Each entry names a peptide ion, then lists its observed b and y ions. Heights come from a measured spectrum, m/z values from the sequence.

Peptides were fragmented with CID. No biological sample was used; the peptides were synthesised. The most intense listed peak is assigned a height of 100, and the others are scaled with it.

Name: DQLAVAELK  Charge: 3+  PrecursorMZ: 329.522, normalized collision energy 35
147.113 <31> = y1
195.123 <2> = y3^2+
230.642 <1> = y4^2+
244.093 <6> = b2
260.197 <15> = y2
315.695 <1> = y6^2+
357.177 <2> = b3
372.237 <100> = y7^2+
389.239 <4> = y3
428.214 <1> = b4
436.266 <20> = y8^2+
460.277 <1> = y4
527.282 <1> = b5
598.320 <2> = b6
727.362 <1> = b7

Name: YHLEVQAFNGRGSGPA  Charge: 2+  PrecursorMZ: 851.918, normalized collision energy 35
244.129 <1> = y3
301.130 <69> = b2
331.161 <2> = y4
358.178 <1> = y8^2+
388.183 <3> = y5
414.214 <49> = b3
431.712 <1> = y9^2+
467.230 <5> = y10^2+
531.260 <2> = y11^2+
543.256 <45> = b4
544.284 <20> = y6
580.280 <4> = b10^2+
580.794 <4> = y12^2+
601.305 <53> = y7
642.325 <87> = b5
645.315 <5> = y13^2+
658.331 <11> = b11^2+
686.841 <13> = b12^2+
701.857 <9> = y14^2+
715.348 <72> = y8
730.357 <62> = b13^2+
758.868 <66> = b14^2+
770.383 <100> = b6
770.387 <100> = y15^2+
807.395 <93> = b15^2+
841.420 <29> = b7
862.417 <57> = y9

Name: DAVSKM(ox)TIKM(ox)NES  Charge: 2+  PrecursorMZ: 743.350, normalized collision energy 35
235.092 <1> = y2
286.140 <13> = b3
349.135 <5> = y3
369.179 <2> = y6^2+
373.172 <22> = b4
375.179 <1> = b7^2+
493.220 <3> = y8^2+
496.171 <23> = y4
501.267 <17> = b5
557.268 <13> = y9^2+
569.286 <22> = b10^2+
600.784 <63> = y10^2+
624.266 <100> = y5
626.307 <40> = b11^2+
648.302 <20> = b6
650.318 <58> = y11^2+
685.836 <76> = y12^2+
690.828 <92> = b12^2+
737.350 <1> = y6
749.350 <7> = b7
838.398 <28> = y7
862.434 <98> = b8
985.433 <46> = y8
990.529 <42> = b9
1113.528 <12> = y9
1137.564 <16> = b10
1200.560 <23> = y10
1251.607 <2> = b11
1299.628 <1> = y11
1380.650 <1> = b12

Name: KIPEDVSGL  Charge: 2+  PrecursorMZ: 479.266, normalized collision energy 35
132.102 <1> = y1
189.123 <7> = y2
242.186 <37> = b2
276.155 <15> = y3
292.158 <1> = b5^2+
339.239 <2> = b3
341.692 <1> = b6^2+
375.224 <4> = y4
385.208 <5> = b7^2+
413.719 <15> = b8^2+
468.282 <6> = b4
490.251 <3> = y5
583.309 <5> = b5
619.293 <2> = y6
682.377 <23> = b6
716.346 <100> = y7
769.409 <17> = b7
826.430 <13> = b8
829.430 <1> = y8

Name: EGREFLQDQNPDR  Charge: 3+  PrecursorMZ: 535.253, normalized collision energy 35
172.090 <1> = b3^2+
175.119 <8> = y1
187.071 <4> = b2
194.103 <7> = y3^2+
236.611 <1> = b4^2+
251.124 <11> = y4^2+
290.146 <8> = y2
310.145 <4> = b5^2+
315.154 <7> = y5^2+
366.687 <3> = b6^2+
372.667 <23> = y6^2+
387.199 <100> = y3
430.717 <35> = b7^2+
436.696 <26> = y7^2+
472.215 <17> = b4
488.230 <38> = b8^2+
493.239 <12> = y8^2+
501.242 <68> = y4
552.259 <31> = b9^2+
566.773 <7> = y9^2+
609.281 <61> = b10^2+
619.283 <8> = b5
629.300 <35> = y5
631.294 <6> = y10^2+
657.807 <2> = b11^2+
709.345 <27> = y11^2+
715.321 <28> = b12^2+
732.367 <18> = b6
737.855 <14> = y12^2+
744.327 <71> = y6
860.426 <12> = b7
872.386 <23> = y7
975.453 <5> = b8
1103.512 <1> = b9
1217.555 <2> = b10

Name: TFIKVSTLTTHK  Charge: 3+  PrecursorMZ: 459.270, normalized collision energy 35
147.113 <1> = y1
193.113 <1> = y3^2+
243.637 <2> = y4^2+
249.123 <20> = b2
284.172 <2> = y2
295.189 <1> = b5^2+
300.179 <4> = y5^2+
350.703 <2> = y6^2+
362.207 <2> = b3
385.219 <5> = y3
389.229 <2> = b7^2+
394.219 <3> = y7^2+
443.753 <2> = y8^2+
445.771 <3> = b8^2+
486.267 <26> = y4
490.302 <1> = b4
496.295 <1> = b9^2+
507.801 <9> = y9^2+
546.819 <7> = b10^2+
564.343 <100> = y10^2+
589.371 <2> = b5
599.351 <6> = y5
615.348 <6> = b11^2+
637.877 <10> = y11^2+
676.403 <1> = b6
700.399 <1> = y6
777.451 <6> = b7
787.431 <2> = y7
886.499 <5> = y8
890.535 <2> = b8
991.582 <1> = b9
1014.594 <1> = y9
1092.630 <1> = b10

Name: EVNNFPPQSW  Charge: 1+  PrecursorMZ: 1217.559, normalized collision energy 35
420.188 <1> = y3
517.241 <2> = y4
604.273 <1> = b5
614.293 <100> = y5
701.325 <1> = b6
761.362 <9> = y6
798.378 <1> = b7
875.405 <2> = y7
926.437 <5> = b8
989.448 <6> = y8
1013.469 <12> = b9
1088.516 <1> = y9

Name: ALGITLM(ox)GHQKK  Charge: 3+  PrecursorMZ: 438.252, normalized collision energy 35
138.108 <1> = y2^2+
147.113 <1> = y1
185.128 <7> = b2
202.137 <1> = y3^2+
242.150 <1> = b3
275.208 <1> = y2
299.177 <1> = y5^2+
355.234 <1> = b4
372.695 <1> = y6^2+
403.266 <1> = y3
429.237 <2> = y7^2+
456.282 <1> = b5
479.761 <6> = y8^2+
519.774 <1> = b10^2+
536.303 <3> = y9^2+
540.325 <1> = y4
564.813 <100> = y10^2+
569.366 <1> = b6
583.821 <1> = b11^2+
597.347 <1> = y5
621.355 <2> = y11^2+
716.401 <1> = b7
744.382 <1> = y6
773.423 <1> = b8
857.466 <1> = y7
910.482 <1> = b9
958.514 <1> = y8
1038.540 <1> = b10